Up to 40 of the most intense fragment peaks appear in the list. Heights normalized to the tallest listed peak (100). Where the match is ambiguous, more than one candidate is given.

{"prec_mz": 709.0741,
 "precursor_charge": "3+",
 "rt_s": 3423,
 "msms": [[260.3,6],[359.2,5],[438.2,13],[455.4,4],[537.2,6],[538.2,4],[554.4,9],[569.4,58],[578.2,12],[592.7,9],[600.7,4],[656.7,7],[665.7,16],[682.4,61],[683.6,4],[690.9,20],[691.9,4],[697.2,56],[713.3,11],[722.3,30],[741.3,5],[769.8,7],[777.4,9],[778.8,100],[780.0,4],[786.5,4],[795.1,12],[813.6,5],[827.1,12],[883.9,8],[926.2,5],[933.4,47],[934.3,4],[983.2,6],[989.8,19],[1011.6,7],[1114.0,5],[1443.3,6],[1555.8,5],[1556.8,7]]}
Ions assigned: 778.8 (b16^2+) | 682.4 (y6) | 569.4 (y5) | 933.4 (b19^2+) | 722.3 (b15^2+) | 989.8 (b20^2+ or y20-18^2+) | 665.7 (b14^2+) | 438.2 (b5-17) | 827.1 (y16-18^2+ or b17^2+) | 713.3 (b15-18^2+) | 777.4 (y15-18^2+ or y7-18) | 554.4 (b6) | 883.9 (b18^2+) | 1556.8 (b16) | 1011.6 (y9) | 769.8 (b16-18^2+) | 537.2 (b6-17) | 260.3 (y2) | 359.2 (y3) | 813.6 (b9) | 786.5 (y15^2+) | 600.7 (y11^2+) | 683.6 (y6 13C)
Likeliest peptide: QALAAVGSDLGMDTLLPLVLK
Conf.: confident
Mods: none | Calculated mass: 2124.1864 Da | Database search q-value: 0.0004 | Protein: Hydroxylamine reductase (hcp, A0A5D0WW18) | Position in protein: 149-169 | Taxon: Acetobacterium wieringae | Order not shown by the fragments: Q1-V6, G7-D9, G11-M12, D13-T14, P17-L18, L20-K21

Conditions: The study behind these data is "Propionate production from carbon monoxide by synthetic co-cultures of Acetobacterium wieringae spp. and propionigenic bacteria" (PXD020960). The study's record names Acetobacterium wieringae and Anaerotignum neopropionicum DSM 3847. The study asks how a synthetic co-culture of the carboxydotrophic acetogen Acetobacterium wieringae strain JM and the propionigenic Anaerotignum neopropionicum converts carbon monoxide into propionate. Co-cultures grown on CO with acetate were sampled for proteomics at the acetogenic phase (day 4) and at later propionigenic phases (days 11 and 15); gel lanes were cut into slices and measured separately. Recorded for this sample: strain: Acetobacterium wieringae strain JM + Anaerotignum neopropionicum DSM 3847; material: cell pellet; treatment: carbon monoxide with 20 mM acetate; medium: basal medium with 1 mM formate, 0.1 g/L yeast extract, 20 mM acetate, CO/N2/CO2 (50:30:20) headspace; time: day 15; extract: SDS lysate, in-gel trypsin digest; fraction: gel slice 2. Digestion: trypsin. Spectra were recorded on LTQ Orbitrap using CID fragmentation. Low-resolution MS/MS; allow 0.5 m/z on fragment masses.